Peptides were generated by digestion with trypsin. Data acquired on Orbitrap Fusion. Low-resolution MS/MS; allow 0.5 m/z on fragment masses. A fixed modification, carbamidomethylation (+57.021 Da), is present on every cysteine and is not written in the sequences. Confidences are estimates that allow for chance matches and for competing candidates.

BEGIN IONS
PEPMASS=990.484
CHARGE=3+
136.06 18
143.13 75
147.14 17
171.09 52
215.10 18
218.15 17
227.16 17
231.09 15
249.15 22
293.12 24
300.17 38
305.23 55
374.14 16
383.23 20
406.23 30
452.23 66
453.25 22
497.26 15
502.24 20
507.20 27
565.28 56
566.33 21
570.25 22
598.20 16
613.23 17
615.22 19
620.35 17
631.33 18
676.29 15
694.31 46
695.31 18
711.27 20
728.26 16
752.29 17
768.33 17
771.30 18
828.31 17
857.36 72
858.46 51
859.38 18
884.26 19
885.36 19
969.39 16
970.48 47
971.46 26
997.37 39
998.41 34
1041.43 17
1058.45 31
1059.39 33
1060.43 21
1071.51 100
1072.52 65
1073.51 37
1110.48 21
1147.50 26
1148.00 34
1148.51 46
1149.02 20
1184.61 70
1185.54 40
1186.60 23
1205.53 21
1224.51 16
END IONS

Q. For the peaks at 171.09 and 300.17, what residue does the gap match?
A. A gap of 129.08 fits glutamate (E), residue mass 129.04.

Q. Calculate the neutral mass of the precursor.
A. M = (m/z − 1.00728) × 3 = 2968.430 Da.

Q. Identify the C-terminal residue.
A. Lysine, i.e. K.

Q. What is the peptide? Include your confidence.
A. GLEFDNPERPECNNLLTLYELFSAK
Chance of being right: 0.99

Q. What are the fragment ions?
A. 136.06 (Y immonium), 143.13 (a2), 147.14 (y1), 171.09 (b2), 218.15 (y2), 300.17 (b3), 305.23 (y3), 452.23 (y4), 453.25 (y4 13C), 565.28 (y5), 566.33 (y5 13C), 676.29 (b6), 694.31 (y6), 695.31 (y6 13C), 771.30 (b13-NH3²⁺ or b13-H2O²⁺), 828.31 (b14-NH3²⁺ or b14-H2O²⁺), 857.36 (y7), 858.46 (y7 13C), 884.26 (b8-H2O or b15-H2O²⁺), 970.48 (y8), 971.46 (y8 13C), 1041.43 (b9-NH3), 1058.45 (b9), 1071.51 (y9), 1072.52 (y9 13C), 1148.00 (y19²⁺), 1184.61 (y10), 1185.54 (y10 13C)

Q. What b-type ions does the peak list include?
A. b2, b3, b6 and b9.

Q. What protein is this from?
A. Tryptophan--tRNA ligase (trpS, Q10VR7), residues 233 to 257.

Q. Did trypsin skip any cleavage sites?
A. The peptide contains none.